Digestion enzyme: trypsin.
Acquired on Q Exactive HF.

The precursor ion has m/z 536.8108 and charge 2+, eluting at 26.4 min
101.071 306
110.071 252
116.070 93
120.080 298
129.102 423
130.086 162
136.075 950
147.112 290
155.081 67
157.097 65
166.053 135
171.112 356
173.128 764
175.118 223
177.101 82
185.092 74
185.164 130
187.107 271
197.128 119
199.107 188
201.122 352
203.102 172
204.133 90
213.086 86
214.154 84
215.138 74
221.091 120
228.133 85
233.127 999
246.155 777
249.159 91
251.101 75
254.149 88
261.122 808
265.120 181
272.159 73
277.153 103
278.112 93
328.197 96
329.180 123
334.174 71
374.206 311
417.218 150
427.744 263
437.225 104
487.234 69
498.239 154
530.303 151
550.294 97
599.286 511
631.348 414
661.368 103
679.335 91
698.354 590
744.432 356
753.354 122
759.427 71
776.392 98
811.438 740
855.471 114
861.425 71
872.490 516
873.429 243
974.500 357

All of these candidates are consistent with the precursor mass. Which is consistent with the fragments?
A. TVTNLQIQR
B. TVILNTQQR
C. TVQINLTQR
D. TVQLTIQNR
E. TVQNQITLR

Candidate D. Matched b and y ions stand at 3 for A, 3 for B, 6 for C, 8 for D and 5 for E.

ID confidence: 99%
Marked peaks: 175.118 = y1, 417.218 = y3, 530.303 = y4, 631.348 = y5, 744.432 = y6, 872.490 = y7, 201.122 = b2, 329.180 = b3, 855.471 = y7-NH3, 427.744 = y7-H2O²⁺, 173.128 = a2, 101.071 = imm(Q)